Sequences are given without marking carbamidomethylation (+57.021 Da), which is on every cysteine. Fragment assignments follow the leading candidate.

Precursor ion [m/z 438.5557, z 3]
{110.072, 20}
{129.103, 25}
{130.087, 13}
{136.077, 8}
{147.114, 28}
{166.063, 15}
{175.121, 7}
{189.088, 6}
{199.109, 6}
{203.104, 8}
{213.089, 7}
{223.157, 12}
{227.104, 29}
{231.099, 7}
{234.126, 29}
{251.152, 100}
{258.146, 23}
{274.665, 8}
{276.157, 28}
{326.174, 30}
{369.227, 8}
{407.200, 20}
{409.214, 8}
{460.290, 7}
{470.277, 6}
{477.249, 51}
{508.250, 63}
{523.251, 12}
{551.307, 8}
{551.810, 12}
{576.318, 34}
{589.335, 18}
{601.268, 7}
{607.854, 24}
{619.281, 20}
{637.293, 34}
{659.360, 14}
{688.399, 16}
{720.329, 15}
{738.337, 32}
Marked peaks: {"147.114": "y1", "276.157": "y2", "407.200": "y3", "508.250": "y4", "637.293": "y5", "738.337": "y6", "251.152": "b2", "477.249": "b4", "576.318": "b5", "129.103": "y1-H2O", "130.087": "y1-NH3", "258.146": "y2-H2O", "619.281": "y5-H2O", "720.329": "y6-H2O", "523.251": "y9-H2O++", "659.360": "b6-H2O", "223.157": "a2", "199.109": "int. PE-CO", "203.104": "int. TE-CO", "213.089": "int. TE-H2O", "227.104": "int. PE", "231.099": "int. TE", "326.174": "int. PEV", "110.072": "immonium H"}
Best hit: LHPEVTETMEK
Match probability: 0.99
Calculated mass: 1312.6333 Da; Share of listed intensity explained: 77%; Source protein: Ubiquitin-like protein 4A (UBL4A, P11441); Observed mass: 1312.645 Da

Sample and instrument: Sample species: Homo sapiens. MS/MS fragmentation: HCD.